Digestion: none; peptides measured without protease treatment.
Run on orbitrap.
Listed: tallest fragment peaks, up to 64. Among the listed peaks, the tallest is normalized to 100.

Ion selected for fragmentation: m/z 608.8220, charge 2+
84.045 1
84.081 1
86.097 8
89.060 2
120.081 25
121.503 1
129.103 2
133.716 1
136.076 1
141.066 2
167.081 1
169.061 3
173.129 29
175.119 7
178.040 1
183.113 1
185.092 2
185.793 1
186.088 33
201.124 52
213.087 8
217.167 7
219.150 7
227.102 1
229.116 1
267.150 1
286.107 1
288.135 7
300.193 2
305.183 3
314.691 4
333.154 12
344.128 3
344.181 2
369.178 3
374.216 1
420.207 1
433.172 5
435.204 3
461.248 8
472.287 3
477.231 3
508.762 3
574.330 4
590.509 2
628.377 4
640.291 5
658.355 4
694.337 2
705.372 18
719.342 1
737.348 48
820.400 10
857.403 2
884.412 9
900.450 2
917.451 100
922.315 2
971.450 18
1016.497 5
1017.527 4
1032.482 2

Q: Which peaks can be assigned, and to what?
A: imm. Q-NH3 = 84.045 | imm. L/I = 86.097 | a2 = 173.129 | y1 = 175.119 | b2-H2O = 183.113 | PD-CO internal = 185.092 | b2 = 201.124 | PD internal = 213.087 | b3 = 300.193 | PDM internal = 344.128 | y6-H2O++ = 344.181 | y3 = 374.216 | y4 = 461.248 | y9++ = 508.762 | y5 = 574.330 | y6 = 705.372 | y7 = 820.400 | y8 = 917.451

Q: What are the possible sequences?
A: TVVPDMLSAQR [very high, 99%]
Likely co-fragmented peptide: ANFFPYGDASK, charge 2, m/z 608.79; its peaks: b2 = 186.088 | y3 = 305.183 | b3 = 333.154 | y4 = 420.207 | y5 = 477.231 | y6 = 640.291 | y7 = 737.348 | y8 = 884.412